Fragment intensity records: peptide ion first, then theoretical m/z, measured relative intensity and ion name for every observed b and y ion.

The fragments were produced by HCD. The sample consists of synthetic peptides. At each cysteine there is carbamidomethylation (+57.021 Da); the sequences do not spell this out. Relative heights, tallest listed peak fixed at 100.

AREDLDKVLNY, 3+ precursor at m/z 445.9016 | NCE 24
182.0812	100	y(1)
228.1455	3	b(2)
236.6112	11	b(4)(2+)
293.1532	12	b(5)(2+)
296.1241	12	y(2)
350.6667	9	b(6)(2+)
414.7141	5	b(7)(2+)
464.2484	68	b(8)(2+)
472.2150	96	b(4)
520.7904	81	b(9)(2+)
577.8118	71	b(10)(2+)
585.2991	29	b(5)
636.3715	7	y(5)
700.3260	27	b(6)
751.3985	15	y(6)
828.4210	14	b(7)

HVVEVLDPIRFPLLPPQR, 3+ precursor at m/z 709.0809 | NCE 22
175.1190	3	y(1)
237.1346	56	b(2)
336.2030	7	b(3)
465.2456	4	b(4)
497.2831	2	y(4)
564.3140	5	b(5)
579.8351	3	b(10)(2+)
653.3693	4	b(11)(2+)
667.4088	100	y(11)(2+)
677.3981	5	b(6)
724.9222	7	y(12)(2+)
781.4643	9	y(13)(2+)
792.4250	37	b(7)
814.9798	2	b(14)(2+)
820.5040	2	y(7)
830.9985	8	y(14)(2+)
895.5198	17	y(15)(2+)
945.0540	96	y(16)(2+)
967.5724	1	y(8)
994.5882	15	y(17)(2+)

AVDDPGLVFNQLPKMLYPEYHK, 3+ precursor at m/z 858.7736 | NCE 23
147.1128	5	y(1)
171.1128	21	b(2)
286.1397	11	b(3)
401.1667	26	b(4)
498.2195	7	b(5)
653.3367	8	y(10)(2+)
668.3250	6	b(7)
673.3304	8	y(5)
709.8787	5	y(11)(2+)
767.3934	6	b(8)
830.9294	12	y(13)(2+)
904.4636	23	y(14)(2+)
953.9979	34	y(15)(2+)
1010.5399	5	y(16)(2+)
1039.0507	16	y(17)(2+)
1087.5770	100	y(18)(2+)
1145.0905	15	y(19)(2+)
1146.0745	6	b(20)(2+)
1202.6039	59	y(20)(2+)
1305.6660	5	y(10)

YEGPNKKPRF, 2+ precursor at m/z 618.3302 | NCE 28
293.1132	6	b(2)
350.1347	2	b(3)
419.2401	12	y(3)
443.7665	9	y(7)(2+)
472.2773	100	y(8)(2+)
535.7907	10	b(9)(2+)
536.7985	12	y(9)(2+)
547.3351	10	y(4)
675.4301	2	y(5)
689.3253	5	b(6)
817.4203	7	b(7)
886.5258	2	y(7)
943.5472	14	y(8)

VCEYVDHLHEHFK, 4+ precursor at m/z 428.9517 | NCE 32
147.1128	74	y(1)
216.1237	5	y(3)(2+)
260.1064	32	b(2)
294.1812	100	y(2)
316.4997	6	y(7)(3+)
349.1745	23	y(5)(2+)
385.1747	8	b(9)(3+)
387.8648	4	y(9)(3+)
389.1489	30	b(3)
405.7165	18	y(6)(2+)
431.2401	65	y(3)
442.2193	4	y(10)(3+)
474.2459	74	y(7)(2+)
485.2335	5	y(11)(3+)
531.7594	78	y(8)(2+)
538.5770	5	y(12)(3+)
552.2123	13	b(4)
560.2827	42	y(4)
581.2936	68	y(9)(2+)
662.8253	71	y(10)(2+)
697.3416	90	y(5)
727.3466	13	y(11)(2+)
810.4257	53	y(6)
947.4846	12	y(7)
1062.5116	19	y(8)

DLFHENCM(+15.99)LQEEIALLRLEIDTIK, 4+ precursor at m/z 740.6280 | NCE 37
147.1128	100	y(1)
229.1183	48	b(2)
260.1969	42	y(2)
361.2445	62	y(3)
378.6692	11	b(6)(2+)
458.6845	36	b(7)(2+)
476.2715	26	y(4)
513.2456	28	b(4)
532.2022	20	b(8)(2+)
550.8373	11	y(9)(2+)
589.3555	37	y(5)
607.3793	19	y(10)(2+)
642.2882	39	b(5)
642.8979	45	y(11)(2+)
699.4399	39	y(12)(2+)
718.3981	5	y(6)
756.3311	56	b(6)
763.9612	47	y(13)(2+)
828.4825	91	y(14)(2+)
831.4822	5	y(7)
892.5118	47	y(15)(2+)
916.3618	71	b(7)
949.0539	14	y(16)(2+)
987.5833	6	y(8)
1063.3972	52	b(8)
1100.6674	7	y(9)
1176.4812	17	b(9)
1213.7515	8	y(10)
1284.7886	16	y(11)

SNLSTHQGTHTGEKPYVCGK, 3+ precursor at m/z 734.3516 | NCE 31
202.0822	100	b(2)
204.1343	15	y(2)
315.1663	20	b(3)
364.1649	32	y(3)
463.2333	14	y(4)
640.3049	8	b(6)
717.3457	21	y(13)(2+)
723.3494	52	y(6)
768.3635	11	b(7)
781.3750	12	y(14)(2+)
849.9045	14	y(15)(2+)
851.4444	13	y(7)
900.4283	23	y(16)(2+)
943.9443	29	y(17)(2+)
1000.4863	15	y(18)(2+)
1037.5084	20	y(9)
1063.4916	12	b(10)
1138.5562	12	y(10)

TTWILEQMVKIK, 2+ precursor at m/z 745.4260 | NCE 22
147.1128	36	y(1)
203.1026	10	b(2)
260.1969	17	y(2)
388.2918	15	y(3)
389.1819	18	b(3)
502.2660	20	b(4)
551.3386	10	y(9)(2+)
615.8312	11	b(10)(2+)
644.3783	100	y(10)(2+)
875.5019	36	y(7)
988.5859	61	y(8)
1101.6700	21	y(9)
1102.5602	36	b(9)
1343.7391	34	b(11)

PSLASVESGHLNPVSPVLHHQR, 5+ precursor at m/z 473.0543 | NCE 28
175.1190	4	y(1)
185.0921	9	b(2)
220.6219	1	y(3)(2+)
289.1513	6	y(4)(2+)
296.1717	3	y(7)(3+)
298.1761	7	b(3)
303.1775	5	y(2)
345.6934	8	y(5)(2+)
369.2133	11	b(4)
390.5561	3	y(10)(3+)
395.2275	5	y(6)(2+)
440.2365	17	y(3)
443.7539	39	y(7)(2+)
456.2453	25	b(5)
466.2651	1	y(12)(3+)
483.2380	5	b(10)(2+)
487.2700	100	y(8)(2+)
511.9514	4	y(13)(3+)
530.9586	5	y(14)(3+)
536.8041	3	y(9)(2+)
539.7800	6	b(11)(2+)
555.3137	4	b(6)
559.9692	27	y(15)(3+)
577.2953	22	y(4)
585.3306	17	y(10)(2+)
596.8015	79	b(12)(2+)
602.9835	28	y(16)(3+)
636.0062	1	y(17)(3+)
642.3520	8	y(11)(2+)
645.3279	2	b(13)(2+)
684.3563	2	b(7)
690.3794	15	y(5)
698.8940	4	y(12)(2+)
789.4478	5	y(6)
886.5006	6	y(7)
973.5327	6	y(8)

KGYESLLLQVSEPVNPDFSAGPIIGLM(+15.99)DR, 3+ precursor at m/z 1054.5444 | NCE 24
175.1190	19	y(1)
437.1813	11	y(3)
465.7575	20	y(8)(2+)
494.2682	9	y(9)(2+)
550.2654	10	y(4)
607.2868	91	y(5)
678.3457	18	b(6)
720.3709	35	y(6)
752.8768	78	y(14)(2+)
772.4219	9	b(14)(2+)
791.4298	34	b(7)
809.8983	32	y(15)(2+)
829.4434	12	b(15)(2+)
859.4326	8	y(16)(2+)
904.5139	31	b(8)
907.9589	64	y(17)(2+)
930.5077	66	y(8)
935.4833	13	b(17)(2+)
972.4802	40	y(18)(2+)
987.5292	100	y(9)
1009.0175	16	b(18)(2+)
1015.9962	11	y(19)(2+)
1032.5724	48	b(9)
1058.5663	39	y(10)
1116.5627	10	b(21)(2+)
1131.6409	36	b(10)
1145.5983	51	y(11)
1218.6729	16	b(11)
1221.6312	10	b(23)(2+)
1292.6667	14	y(12)
1347.7155	61	b(12)
1504.7465	44	y(14)
1543.8367	17	b(14)
1657.8795	18	b(15)

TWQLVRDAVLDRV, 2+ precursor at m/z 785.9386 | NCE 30
274.1874	100	y(2)
288.1343	26	b(2)
416.1928	19	b(3)
529.2769	11	b(4)
642.3751	9	y(11)(2+)
672.4039	60	y(6)
727.3992	48	b(12)(2+)
787.4308	17	y(7)
899.4734	60	b(7)
1069.5789	17	b(9)
1297.6899	67	b(11)